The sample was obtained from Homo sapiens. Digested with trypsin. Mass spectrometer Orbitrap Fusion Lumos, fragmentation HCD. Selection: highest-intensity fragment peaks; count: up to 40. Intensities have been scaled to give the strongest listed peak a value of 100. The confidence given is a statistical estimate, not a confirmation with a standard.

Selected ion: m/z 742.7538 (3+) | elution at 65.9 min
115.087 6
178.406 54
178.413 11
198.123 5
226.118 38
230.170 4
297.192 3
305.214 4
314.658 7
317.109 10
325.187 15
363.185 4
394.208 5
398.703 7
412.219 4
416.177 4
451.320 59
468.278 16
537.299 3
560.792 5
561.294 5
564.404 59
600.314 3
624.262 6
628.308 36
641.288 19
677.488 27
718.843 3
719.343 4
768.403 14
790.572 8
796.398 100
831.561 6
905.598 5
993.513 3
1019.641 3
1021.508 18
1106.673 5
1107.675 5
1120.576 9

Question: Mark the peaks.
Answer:
* 198.123 = internal-PQ-CO
* 226.118 = internal-PQ
* 305.214 = tag ion
* 317.109 = internal-SND
* 325.187 = internal-PQV
* 394.208 = internal-PAPQ
* 412.219 = internal-PQVS
* 416.177 = internal-VSND
* 451.320 = y1
* 468.278 = b1
* 564.404 = y2
* 600.314 = a2
* 628.308 = b2
* 641.288 = internal-PQVSND
* 677.488 = y3
* 768.403 = a4
* 790.572 = y4
* 796.398 = b4
* 905.598 = y5
* 993.513 = a6
* 1019.641 = y6
* 1021.508 = b6
* 1106.673 = y7
* 1107.675 = y7 iso1
* 1120.576 = b7

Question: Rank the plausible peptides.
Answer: (tmtpro)-YC(cam)PAPQVSNDLLLK(tmtpro)
Estimated probability: 99%
Not ruled out: none in contention

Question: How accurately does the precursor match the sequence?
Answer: The computed m/z is 742.7531; the error is therefore +0.9 ppm.

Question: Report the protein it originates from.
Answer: Trifunctional purine biosynthetic protein adenosine-3 (GART, P22102), residues 236 to 249.

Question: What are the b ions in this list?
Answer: b1, b2, b4, b6 and b7.

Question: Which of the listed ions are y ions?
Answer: y1, y2, y3, y4, y5, y6 and y7.